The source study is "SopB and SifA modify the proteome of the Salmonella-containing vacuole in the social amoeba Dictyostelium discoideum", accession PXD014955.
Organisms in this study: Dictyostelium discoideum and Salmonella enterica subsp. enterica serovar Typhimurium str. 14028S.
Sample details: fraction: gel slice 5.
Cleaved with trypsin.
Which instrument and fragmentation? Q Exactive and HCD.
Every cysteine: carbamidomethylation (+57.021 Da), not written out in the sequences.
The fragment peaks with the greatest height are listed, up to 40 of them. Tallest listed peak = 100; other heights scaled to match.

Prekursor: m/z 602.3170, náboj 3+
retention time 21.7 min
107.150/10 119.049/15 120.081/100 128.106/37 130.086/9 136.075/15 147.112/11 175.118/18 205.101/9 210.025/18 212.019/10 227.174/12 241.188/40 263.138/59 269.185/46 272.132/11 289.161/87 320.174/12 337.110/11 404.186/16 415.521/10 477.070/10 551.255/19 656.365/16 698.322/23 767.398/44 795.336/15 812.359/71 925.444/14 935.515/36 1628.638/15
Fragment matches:
m/z 175.12: y1 +R
m/z 289.16: y2 +N
m/z 404.19: y3 +D
m/z 551.26: y4 +F
m/z 698.32: y5 +F
m/z 812.36: y6 +N
m/z 925.44: y7 +L
m/z 767.40: b7
m/z 272.13: y2-17
m/z 795.34: y6-17
m/z 227.17: int. LL
m/z 120.08: imm. F
Match: IPSVQNQLLNFFDNR
Assignment confidence: 99%
Close rivals: none close
PTMs: none
Chemical formula: C81H125N23O24
Monoisotopic mass: 1803.9268 Da
Precursor error: +1.3 ppm
Intensity explained: 53%
Bond coverage: 8 of 14
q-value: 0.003
Organism: Dictyostelium discoideum
Precursor neutral mass: 1803.929 Da